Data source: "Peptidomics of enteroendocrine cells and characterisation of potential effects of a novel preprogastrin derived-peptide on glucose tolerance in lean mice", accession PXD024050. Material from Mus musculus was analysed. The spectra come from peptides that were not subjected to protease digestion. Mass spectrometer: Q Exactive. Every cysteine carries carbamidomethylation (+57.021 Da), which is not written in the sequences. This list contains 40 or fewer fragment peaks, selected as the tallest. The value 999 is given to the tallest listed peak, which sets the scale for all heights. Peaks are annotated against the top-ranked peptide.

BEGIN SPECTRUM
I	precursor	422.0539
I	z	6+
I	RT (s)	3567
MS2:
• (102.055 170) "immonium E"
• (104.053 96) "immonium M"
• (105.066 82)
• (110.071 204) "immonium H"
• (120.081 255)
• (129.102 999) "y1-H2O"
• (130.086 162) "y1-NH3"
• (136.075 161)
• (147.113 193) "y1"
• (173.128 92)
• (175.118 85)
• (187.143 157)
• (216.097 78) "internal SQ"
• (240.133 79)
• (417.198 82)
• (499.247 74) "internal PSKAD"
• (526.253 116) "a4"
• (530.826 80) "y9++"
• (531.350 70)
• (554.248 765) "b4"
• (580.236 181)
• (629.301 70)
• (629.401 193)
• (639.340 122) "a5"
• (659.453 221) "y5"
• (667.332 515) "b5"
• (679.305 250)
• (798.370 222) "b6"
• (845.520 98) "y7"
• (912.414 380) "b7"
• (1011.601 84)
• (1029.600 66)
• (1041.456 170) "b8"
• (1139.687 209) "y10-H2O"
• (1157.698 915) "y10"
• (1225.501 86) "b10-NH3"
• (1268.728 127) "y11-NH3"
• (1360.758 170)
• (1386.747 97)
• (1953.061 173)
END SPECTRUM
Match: RMEHIMNENSQPSKADKKQKK, probability 99%
Mass error: +0.1 ppm | Share of listed intensity explained: 72% | Bond coverage: 10 of 20 | Source protein: Small integral membrane protein 24 (Smim24, Q0VG18) | Neutral mass: 2526.280 Da